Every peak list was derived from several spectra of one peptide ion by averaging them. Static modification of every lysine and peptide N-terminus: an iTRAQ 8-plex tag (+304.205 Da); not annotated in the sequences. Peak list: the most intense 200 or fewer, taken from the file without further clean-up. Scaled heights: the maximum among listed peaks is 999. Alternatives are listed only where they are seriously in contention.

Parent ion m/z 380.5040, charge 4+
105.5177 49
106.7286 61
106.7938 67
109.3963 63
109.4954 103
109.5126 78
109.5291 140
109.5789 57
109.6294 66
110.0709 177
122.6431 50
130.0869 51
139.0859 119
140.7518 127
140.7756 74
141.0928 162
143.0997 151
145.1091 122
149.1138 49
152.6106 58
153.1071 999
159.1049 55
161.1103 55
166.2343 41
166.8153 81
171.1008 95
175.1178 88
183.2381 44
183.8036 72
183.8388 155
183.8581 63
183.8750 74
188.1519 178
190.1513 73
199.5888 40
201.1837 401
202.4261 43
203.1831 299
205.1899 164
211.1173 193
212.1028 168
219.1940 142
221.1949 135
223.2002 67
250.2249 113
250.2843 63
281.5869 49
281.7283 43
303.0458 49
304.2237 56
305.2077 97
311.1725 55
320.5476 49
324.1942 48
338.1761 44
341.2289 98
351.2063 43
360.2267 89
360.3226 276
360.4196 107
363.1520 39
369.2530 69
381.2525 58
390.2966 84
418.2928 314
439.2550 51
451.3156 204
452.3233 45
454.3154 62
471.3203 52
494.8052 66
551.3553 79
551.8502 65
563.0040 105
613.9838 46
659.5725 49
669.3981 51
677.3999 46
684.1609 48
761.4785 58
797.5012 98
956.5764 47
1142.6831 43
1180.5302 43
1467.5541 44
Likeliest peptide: LLARPNVK (prob. 90%)
Molecular formula: C55[13C]14H123N19[15N]2O16; Calculated mass: 1517.9867 Da; Explained intensity: 12%; From protein: Thiamine thiazole synthase, chloroplastic (THI1, Q38814); Position in protein: 173-180; Stretches of unproven order: A3-R4, P5-V7
Fragment matches: b1+ at 418.2928 | y1+ at 451.3156 | intact tag at 305.2077 | a1+ at 390.2966 | y7++ at 551.3553 | y6++ at 494.8052 | y7++ iso1 at 551.8502 | y4+ at 761.4785 | y1+ iso1 at 452.3233

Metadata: Biological source: Arabidopsis thaliana. Frag. method: HCD.